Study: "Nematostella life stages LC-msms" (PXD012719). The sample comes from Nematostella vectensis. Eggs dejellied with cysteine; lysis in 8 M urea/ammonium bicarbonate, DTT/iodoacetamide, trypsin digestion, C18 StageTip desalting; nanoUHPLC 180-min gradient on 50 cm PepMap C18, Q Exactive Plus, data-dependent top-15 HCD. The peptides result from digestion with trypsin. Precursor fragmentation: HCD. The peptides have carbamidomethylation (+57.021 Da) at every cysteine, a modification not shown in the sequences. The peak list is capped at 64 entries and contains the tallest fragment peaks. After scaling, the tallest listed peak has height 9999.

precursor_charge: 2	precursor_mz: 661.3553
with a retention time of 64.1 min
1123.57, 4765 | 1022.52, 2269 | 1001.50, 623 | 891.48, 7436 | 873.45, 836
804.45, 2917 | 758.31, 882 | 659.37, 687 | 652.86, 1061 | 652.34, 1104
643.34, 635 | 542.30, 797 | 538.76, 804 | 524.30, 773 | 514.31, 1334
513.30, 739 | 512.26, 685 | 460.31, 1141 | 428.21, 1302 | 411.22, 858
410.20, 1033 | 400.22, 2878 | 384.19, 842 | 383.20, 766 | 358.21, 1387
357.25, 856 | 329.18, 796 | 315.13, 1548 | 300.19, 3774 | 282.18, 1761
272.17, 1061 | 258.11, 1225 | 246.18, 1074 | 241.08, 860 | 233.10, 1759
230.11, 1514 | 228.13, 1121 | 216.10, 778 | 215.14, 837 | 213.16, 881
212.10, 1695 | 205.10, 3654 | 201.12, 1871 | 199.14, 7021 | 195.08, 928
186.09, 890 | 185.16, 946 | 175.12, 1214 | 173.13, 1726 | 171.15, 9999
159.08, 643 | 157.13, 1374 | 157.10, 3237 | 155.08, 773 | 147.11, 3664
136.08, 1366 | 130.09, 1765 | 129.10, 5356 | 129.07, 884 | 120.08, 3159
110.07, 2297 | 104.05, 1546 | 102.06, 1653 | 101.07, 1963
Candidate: VVTMSGSAETIVK
Confidence in the match: 0.99
Chemical formula: C56H100N14O20S
Error: +0.1 ppm
Share of listed intensity explained: 59%
Protein match: K Homology domain-containing protein (NEMVEDRAFT_v1g170326, A7SGC0)
Position in protein: 172-184
Observed mass: 1320.696 Da
Residues the ladder does not order: G6-E9, T10-I11
Peak assignments:
1123.57, 4765 "y11" | 1022.52, 2269 "y10" | 1001.50, 623 "?" | 891.48, 7436 "y9" | 873.45, 836 "?"
804.45, 2917 "y8" | 758.31, 882 "?" | 659.37, 687 "?" | 652.86, 1061 "?" | 652.34, 1104 "?"
643.34, 635 "?" | 542.30, 797 "?" | 538.76, 804 "?" | 524.30, 773 "?" | 514.31, 1334 "?"
513.30, 739 "?" | 512.26, 685 "?" | 460.31, 1141 "y4" | 428.21, 1302 "?" | 411.22, 858 "?"
410.20, 1033 "?" | 400.22, 2878 "?" | 384.19, 842 "?" | 383.20, 766 "?" | 358.21, 1387 "?"
357.25, 856 "?" | 329.18, 796 "?" | 315.13, 1548 "?" | 300.19, 3774 "b3" | 282.18, 1761 "b3-H2O"
272.17, 1061 "?" | 258.11, 1225 "?" | 246.18, 1074 "y2" | 241.08, 860 "?" | 233.10, 1759 "internal TM"
230.11, 1514 "?" | 228.13, 1121 "?" | 216.10, 778 "internal GSA" | 215.14, 837 "internal TI" | 213.16, 881 "internal IV"
212.10, 1695 "?" | 205.10, 3654 "internal TM-CO" | 201.12, 1871 "internal VT" | 199.14, 7021 "b2" | 195.08, 928 "?"
186.09, 890 "?" | 185.16, 946 "internal IV-CO" | 175.12, 1214 "?" | 173.13, 1726 "internal VT-CO" | 171.15, 9999 "a2"
159.08, 643 "internal SA" | 157.13, 1374 "?" | 157.10, 3237 "?" | 155.08, 773 "?" | 147.11, 3664 "y1"
136.08, 1366 "?" | 130.09, 1765 "y1-NH3" | 129.10, 5356 "y1-H2O" | 129.07, 884 "?" | 120.08, 3159 "?"
110.07, 2297 "?" | 104.05, 1546 "imm. M" | 102.06, 1653 "imm. E" | 101.07, 1963 "?"